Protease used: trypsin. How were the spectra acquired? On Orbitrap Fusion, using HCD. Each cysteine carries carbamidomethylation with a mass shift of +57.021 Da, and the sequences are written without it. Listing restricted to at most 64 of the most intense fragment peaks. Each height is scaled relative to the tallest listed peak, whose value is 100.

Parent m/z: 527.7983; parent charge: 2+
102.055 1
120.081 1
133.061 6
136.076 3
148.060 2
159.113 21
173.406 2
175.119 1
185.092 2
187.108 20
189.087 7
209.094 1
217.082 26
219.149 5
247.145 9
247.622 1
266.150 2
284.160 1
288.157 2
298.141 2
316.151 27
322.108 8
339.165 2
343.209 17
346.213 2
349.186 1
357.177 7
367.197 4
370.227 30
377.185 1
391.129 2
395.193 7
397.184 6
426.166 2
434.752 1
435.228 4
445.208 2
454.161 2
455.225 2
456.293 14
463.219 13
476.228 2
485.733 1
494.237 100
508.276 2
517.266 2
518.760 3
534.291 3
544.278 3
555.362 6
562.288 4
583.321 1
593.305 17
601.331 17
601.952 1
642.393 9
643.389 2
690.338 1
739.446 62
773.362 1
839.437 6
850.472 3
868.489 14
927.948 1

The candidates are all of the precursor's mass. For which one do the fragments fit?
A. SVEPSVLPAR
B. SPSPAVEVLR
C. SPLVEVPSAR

Answer: A

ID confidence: 99%
Matched peaks: 102.055 -> imm E; 159.113 -> a2; 175.119 -> y1; 185.092 -> int. PS; 187.108 -> b2; 266.150 -> int. PSV-H2O; 284.160 -> int. PSV; 288.157 -> a3; 298.141 -> b3-H2O; 316.151 -> b3; 343.209 -> y3; 370.227 -> y7++; 395.193 -> b4-H2O; 434.752 -> y8++; 456.293 -> y4; 555.362 -> y5; 642.393 -> y6; 739.446 -> y7; 850.472 -> y8-H2O; 868.489 -> y8